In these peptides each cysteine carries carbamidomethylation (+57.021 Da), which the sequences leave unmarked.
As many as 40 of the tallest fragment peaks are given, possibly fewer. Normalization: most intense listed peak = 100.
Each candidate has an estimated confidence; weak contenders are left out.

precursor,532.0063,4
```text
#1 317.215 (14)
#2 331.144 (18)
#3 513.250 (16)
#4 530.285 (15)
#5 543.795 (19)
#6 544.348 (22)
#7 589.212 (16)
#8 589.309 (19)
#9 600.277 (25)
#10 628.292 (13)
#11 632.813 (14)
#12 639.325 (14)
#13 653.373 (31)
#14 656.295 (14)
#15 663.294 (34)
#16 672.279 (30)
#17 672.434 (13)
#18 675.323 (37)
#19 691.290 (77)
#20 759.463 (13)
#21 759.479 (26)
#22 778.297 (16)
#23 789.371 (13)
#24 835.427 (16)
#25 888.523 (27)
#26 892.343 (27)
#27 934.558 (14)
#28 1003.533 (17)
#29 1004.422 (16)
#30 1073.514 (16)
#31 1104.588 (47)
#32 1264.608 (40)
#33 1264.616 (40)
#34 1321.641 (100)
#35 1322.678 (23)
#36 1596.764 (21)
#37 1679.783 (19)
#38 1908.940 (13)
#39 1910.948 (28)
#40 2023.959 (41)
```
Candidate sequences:
* TDKWCIGCTDESKNIIGK - confident
Error: -0.9 ppm | Share of listed intensity explained: 58% | Cleavages seen: 12 of 17 | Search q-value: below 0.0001 | Order taken from the database: K3-C5, N14-I15, I16-K18
Peak annotations:
- y(3), 317.215
- internal CIG, 331.144
- b(4)-H2O, 513.250
- y(10)-H2O^2, 543.795
- y(5), 544.348
- y(11)^2, 632.813
- a(5), 663.294
- y(6), 672.434
- y(17)^3, 675.323
- b(5), 691.290
- y(7), 759.479
- y(14)-NH3^2, 789.371
- y(8), 888.523
- y(9), 1003.533
- y(10), 1104.588
- y(11), 1264.616
- y(12), 1321.641
- y(16), 1908.940
- y(17), 2023.959

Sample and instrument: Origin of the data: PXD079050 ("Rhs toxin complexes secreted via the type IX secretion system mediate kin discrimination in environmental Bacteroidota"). Sample species: Chryseobacterium nematophagum. Sample details: material: culture supernatant (secreted proteins); genotype: wild type; time: overnight culture; extract: TCA precipitation. Cleavage enzyme: trypsin. MS used: timsTOF HT.